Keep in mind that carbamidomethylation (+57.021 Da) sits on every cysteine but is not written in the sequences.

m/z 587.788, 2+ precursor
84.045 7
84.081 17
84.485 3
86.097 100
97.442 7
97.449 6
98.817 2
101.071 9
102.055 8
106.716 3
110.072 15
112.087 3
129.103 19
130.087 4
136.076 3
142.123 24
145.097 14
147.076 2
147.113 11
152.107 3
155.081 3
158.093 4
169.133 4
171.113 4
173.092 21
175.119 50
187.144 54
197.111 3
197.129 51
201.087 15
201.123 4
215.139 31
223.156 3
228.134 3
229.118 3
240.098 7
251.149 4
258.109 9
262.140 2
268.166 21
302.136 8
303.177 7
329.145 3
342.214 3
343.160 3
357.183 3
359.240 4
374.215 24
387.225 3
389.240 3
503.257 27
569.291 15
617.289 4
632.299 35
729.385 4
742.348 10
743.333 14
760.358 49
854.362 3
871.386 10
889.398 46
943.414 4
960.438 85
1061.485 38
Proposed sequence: ITAEQEEAQR
How sure: almost certain
PTMs: none
Formula: C47H79N15O20
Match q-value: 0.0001
Measured neutral mass: 1173.561 Da
Stretches of unproven order: none
Matched peaks:
* 84.05 = immonium E-H2O
* 86.10 = immonium L/I
* 101.07 = immonium Q
* 102.06 = immonium E
* 112.09 = immonium R-NH3
* 145.10 = TA-CO internal
* 155.08 = TA-H2O internal
* 158.09 = y(1)-NH3
* 173.09 = TA internal
* 175.12 = y(1)
* 187.14 = a(2)
* 197.13 = b(2)-H2O
* 201.09 = AE internal
* 215.14 = b(2)
* 240.10 = EQ-H2O internal
* 258.11 = EQ internal
* 268.17 = b(3)-H2O
* 302.14 = TAE internal
* 303.18 = y(2)
* 329.15 = AEQ internal
* 374.22 = y(3)
* 503.26 = y(4)
* 632.30 = y(5)
* 742.35 = y(6)-H2O
* 743.33 = y(6)-NH3
* 760.36 = y(6)
* 871.39 = y(7)-H2O
* 889.40 = y(7)
* 943.41 = y(8)-NH3
* 960.44 = y(8)
* 1061.49 = y(9)

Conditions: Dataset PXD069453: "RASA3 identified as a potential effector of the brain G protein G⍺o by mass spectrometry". organism=Mus musculus. Recorded for this sample: material: whole brain lysate immunoprecipitate; treatment: control IgG IP; extract: gel plug in-gel tryptic digest. The digesting enzyme was trypsin. Instrument: Q Exactive Plus (fragmentation by HCD).